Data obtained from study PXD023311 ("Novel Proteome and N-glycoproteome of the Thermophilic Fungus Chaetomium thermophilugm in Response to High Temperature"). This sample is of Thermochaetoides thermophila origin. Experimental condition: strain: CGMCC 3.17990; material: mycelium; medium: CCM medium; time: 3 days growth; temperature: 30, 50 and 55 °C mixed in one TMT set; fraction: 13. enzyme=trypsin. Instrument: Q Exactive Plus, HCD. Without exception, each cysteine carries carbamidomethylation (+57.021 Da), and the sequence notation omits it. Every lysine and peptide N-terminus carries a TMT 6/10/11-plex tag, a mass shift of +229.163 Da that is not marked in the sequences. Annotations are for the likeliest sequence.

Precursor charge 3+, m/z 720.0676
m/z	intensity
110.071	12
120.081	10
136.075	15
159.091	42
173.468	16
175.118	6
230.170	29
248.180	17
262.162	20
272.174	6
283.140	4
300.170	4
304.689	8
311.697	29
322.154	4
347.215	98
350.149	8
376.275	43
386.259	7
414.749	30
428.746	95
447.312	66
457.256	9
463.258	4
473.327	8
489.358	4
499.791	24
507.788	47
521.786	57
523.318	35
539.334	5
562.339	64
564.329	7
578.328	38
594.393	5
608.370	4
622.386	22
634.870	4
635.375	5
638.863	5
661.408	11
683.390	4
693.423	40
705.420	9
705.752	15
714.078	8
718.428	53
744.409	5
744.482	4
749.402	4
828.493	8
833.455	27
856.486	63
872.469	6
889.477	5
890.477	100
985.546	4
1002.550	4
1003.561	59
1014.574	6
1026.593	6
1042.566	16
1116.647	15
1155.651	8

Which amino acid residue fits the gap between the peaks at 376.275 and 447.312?
The distance between the peaks is 71.037, which fits the residue mass of alanine (A), 71.037.

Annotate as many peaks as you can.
{"y1 +K": 376.275, "y2 +A": 447.312, "y3 +D": 562.339, "y4 +V": 661.408, "y5 +G": 718.428, "y6 +D": 833.455, "y7 +G": 890.477, "y8 +L": 1003.561, "y9 +I": 1116.647, "b2 +GV": 386.259, "b3 +H": 523.318, "b3(2+)": 262.162, "b4 +V": 622.386, "b4(2+)": 311.697, "b5 +A": 693.423, "b5(2+)": 347.215, "b6 +Y": 856.486, "b6(2+)": 428.746, "b7 +W": 1042.566, "b7(2+)": 521.786, "b8 +I": 1155.651, "b8(2+)": 578.328, "b9(2+) +L": 634.870, "b12(2+) +GDG": 749.402, "y7-18": 872.469, "y8-18": 985.546, "a4": 594.393, "a6": 828.493, "a7": 1014.574, "int(WI-28)": 272.174, "int(WI)": 300.170, "int(YW-28)": 322.154, "int(YW)": 350.149, "imm H": 110.071, "imm Y": 136.075, "imm W": 159.091, "cleaved tag": 230.170, "b9(2+) isotope": 635.375}

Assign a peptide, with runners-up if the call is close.
GVHVAYWILGDGVDAK - probable, 90%